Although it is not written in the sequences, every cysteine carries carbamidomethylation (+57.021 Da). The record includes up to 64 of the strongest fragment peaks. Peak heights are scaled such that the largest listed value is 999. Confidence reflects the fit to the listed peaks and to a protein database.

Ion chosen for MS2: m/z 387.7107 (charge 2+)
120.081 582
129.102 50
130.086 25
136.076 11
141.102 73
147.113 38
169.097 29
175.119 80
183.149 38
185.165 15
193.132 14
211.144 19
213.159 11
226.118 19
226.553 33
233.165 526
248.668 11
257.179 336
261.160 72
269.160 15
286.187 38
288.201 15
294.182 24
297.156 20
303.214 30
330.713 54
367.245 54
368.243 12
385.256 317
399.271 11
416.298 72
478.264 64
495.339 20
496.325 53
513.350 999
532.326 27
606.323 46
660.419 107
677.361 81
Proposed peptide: PAGAPSFK
How sure: 85%
Modifications: none; Theoretical neutral mass: 773.4072 Da; Error: -0.4 ppm; Share of listed intensity explained: 26%; Backbone bonds with an ion: 6 of 7; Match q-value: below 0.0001; Residues whose order the peaks leave open: P5-S6
Fragment ions: 120.081 [immonium F], 129.102 [y1-H2O+], 130.086 [y1-NH3+], 141.102 [a2+], 147.113 [y1+], 169.097 [b2+], 226.118 [b3+], 269.160 [a4+], 294.182 [y2+], 297.156 [b4+], 478.264 [y4+], 606.323 [y6+], 677.361 [y7+]

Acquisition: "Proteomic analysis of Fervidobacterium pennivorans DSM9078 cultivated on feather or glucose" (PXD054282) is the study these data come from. Sampled organism(s): Fervidobacterium pennivorans DSM 9078. Sample details: strain: DSM 9078; genome: CP003260. Digest: trypsin. The mass spectrometer used for acquisition was Orbitrap Exploris 480.